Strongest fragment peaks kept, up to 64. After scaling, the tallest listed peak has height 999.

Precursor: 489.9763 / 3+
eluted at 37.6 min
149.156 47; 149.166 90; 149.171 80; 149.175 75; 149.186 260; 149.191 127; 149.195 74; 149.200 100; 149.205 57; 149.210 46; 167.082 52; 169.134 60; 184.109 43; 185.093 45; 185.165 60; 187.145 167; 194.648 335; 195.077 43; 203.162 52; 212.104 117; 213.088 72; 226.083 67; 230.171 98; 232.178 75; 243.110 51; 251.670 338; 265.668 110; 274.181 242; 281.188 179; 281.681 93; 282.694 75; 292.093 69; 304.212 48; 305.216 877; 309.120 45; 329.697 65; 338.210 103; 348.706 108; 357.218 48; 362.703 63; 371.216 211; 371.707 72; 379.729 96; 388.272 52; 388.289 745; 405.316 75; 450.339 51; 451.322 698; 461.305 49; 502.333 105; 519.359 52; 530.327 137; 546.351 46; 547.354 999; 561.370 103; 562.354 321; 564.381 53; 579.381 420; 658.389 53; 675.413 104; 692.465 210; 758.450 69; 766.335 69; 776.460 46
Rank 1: K[+304.2071]NQTLQK[+304.2071]
Chance of being right: 60%
Other candidates: another sequence or form 40%
Annotation:
m/z 243.110: internal-NQ
m/z 265.668: b2-NH3 2+
m/z 274.181: b2 2+
m/z 281.681: y2-NH3 2+
m/z 305.216: whole tag
m/z 329.697: b3-NH3 2+
m/z 338.210: b3 2+
m/z 379.729: b4-H2O 2+
m/z 405.316: a1
m/z 451.322: y1
m/z 519.359: a2
m/z 530.327: b2-NH3
m/z 547.354: b2
m/z 561.370: y2-H2O
m/z 562.354: y2-NH3
m/z 579.381: y2
m/z 658.389: b3-NH3
m/z 675.413: b3
m/z 692.465: y3
m/z 758.450: b4-H2O
m/z 776.460: b4

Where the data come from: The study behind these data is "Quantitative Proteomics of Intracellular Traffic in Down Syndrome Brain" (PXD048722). This sample is of Mus musculus origin. The sample: strain: Ts65Dn x B6C3F1 offspring; material: cerebral cortex synaptic fraction; extract: Triton-insoluble synaptic fraction. Digestion enzyme: trypsin. The data come from Orbitrap Fusion.